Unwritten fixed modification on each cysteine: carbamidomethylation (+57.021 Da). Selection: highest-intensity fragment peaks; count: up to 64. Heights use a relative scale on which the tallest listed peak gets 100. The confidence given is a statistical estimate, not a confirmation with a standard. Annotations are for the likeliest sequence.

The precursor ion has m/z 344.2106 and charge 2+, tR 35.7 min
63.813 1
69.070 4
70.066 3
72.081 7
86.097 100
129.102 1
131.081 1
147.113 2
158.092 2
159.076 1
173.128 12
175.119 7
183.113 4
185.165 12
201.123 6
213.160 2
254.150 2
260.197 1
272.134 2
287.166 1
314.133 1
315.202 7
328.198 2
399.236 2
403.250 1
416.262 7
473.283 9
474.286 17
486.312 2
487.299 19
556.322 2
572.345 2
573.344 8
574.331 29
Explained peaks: 175.119 y(1); 416.262 y(4); 487.299 y(5); 574.331 y(6); 201.123 b(2); 158.092 y(1)-17; 328.198 y(3)-17; 399.236 y(4)-17; 556.322 y(6)-18; 183.113 b(2)-18; 254.150 b(3)-18; 173.128 a(2); 131.081 int SA-28; 159.076 int SA; 86.097 imm L/I
Suggested sequence: ISAAGLR, probability 98%
Elemental formula: C29H54N10O9
Theoretical neutral mass: 686.4075 Da
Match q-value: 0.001
Source protein: Large ribosomal subunit protein bL28 (rpmB, D8DXX0)
Order not shown by the fragments: A4-L6

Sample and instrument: Taxonomy: Segatella baroniae B14. Sample conditions: strain: B14; material: cells; medium: M2-B. The digestion used trypsin. Setup: Q Exactive HF, HCD.